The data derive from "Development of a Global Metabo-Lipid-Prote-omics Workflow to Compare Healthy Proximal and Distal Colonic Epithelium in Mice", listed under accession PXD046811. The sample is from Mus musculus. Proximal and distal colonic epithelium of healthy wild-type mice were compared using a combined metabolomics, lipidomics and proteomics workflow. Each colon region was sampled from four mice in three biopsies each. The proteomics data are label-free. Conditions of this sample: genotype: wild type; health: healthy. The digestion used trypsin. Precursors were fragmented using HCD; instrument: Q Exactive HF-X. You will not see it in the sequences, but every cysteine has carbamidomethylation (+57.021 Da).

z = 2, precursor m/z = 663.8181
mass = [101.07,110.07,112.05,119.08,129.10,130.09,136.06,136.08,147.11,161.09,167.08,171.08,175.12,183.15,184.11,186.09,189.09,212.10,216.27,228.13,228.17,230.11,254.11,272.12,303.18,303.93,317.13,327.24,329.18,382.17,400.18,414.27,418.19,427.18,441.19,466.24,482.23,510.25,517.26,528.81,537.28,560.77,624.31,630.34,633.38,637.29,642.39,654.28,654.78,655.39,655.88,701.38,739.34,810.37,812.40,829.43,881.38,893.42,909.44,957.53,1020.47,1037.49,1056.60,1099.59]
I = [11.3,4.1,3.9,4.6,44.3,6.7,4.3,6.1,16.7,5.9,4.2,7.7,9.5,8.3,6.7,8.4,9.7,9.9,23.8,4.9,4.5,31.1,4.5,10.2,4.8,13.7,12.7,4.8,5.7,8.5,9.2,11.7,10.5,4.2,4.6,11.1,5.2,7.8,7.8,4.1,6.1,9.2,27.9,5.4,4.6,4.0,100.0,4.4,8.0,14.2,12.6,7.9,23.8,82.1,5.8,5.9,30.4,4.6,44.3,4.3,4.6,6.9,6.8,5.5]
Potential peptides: {"STTQVADSAYQR": "99%"}
Formula: C54H87N17O22
Theoretical neutral mass: 1325.6212 Da
Cleavages seen: 10 of 11
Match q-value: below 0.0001
Observed mass: 1325.622 Da
Residues whose order the peaks leave open: S1-T2
Fragment annotation: imm Q at 101.07; imm Y at 136.08; a2 at 161.09; b2-H2O at 171.08; y1 at 175.12; b2 at 189.09; b3-H2O at 272.12; y2 at 303.18; TQV internal at 329.18; b4-H2O at 400.18; b4 at 418.19; y3 at 466.24; y9-H2O 2+ at 510.25; b5 at 517.26; y4 at 537.28; y10-H2O 2+ at 560.77; y5 at 624.31; y6 at 739.34; y7 at 810.37; y8 at 909.44; y9-NH3 at 1020.47; y9 at 1037.49